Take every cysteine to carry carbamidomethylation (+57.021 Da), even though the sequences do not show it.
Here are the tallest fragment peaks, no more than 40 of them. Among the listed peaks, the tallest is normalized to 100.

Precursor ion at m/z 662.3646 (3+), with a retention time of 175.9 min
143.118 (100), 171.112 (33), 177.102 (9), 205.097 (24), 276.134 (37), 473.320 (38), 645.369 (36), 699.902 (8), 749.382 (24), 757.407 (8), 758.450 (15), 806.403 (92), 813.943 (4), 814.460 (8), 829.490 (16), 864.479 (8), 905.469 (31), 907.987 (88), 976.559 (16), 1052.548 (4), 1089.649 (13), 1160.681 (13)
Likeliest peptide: AVSTLDTHALFALGDLRGK (99%)
Mods: none | Theoretical neutral mass: 1984.0742 Da | Mass error: -1.1 ppm | Share of listed intensity explained: 63% | Cleavages seen: 12 of 18 | Protein match: Uncharacterized protein (PP_2223, Q88KR7) | Residues: 22-40 | Protein's organism: Pseudomonas putida | Stretches of unproven order: A1-V2, T7-H8, G14-D15, L16-K19
Fragment assignments: a2 at 143.118; y17++ at 907.987; y4 at 473.320; y6 at 645.369; b2 at 171.112; y9 at 976.559; y8 at 829.490; y7 at 758.450; y11 at 1160.681; y10 at 1089.649; y14++ at 757.407; y16++ at 864.479; y13++ at 699.902; y15++ at 813.943

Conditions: The biological source of the sample is Pseudomonas putida KT2440. Sample details: strain: PaW85 (KT2440 isogenic); material: whole cells; genotype: truA deletion; medium: M9 glucose + casamino acids; time: mid-log phase. Digestion protease: trypsin. For these measurements the instrument was LTQ Orbitrap XL.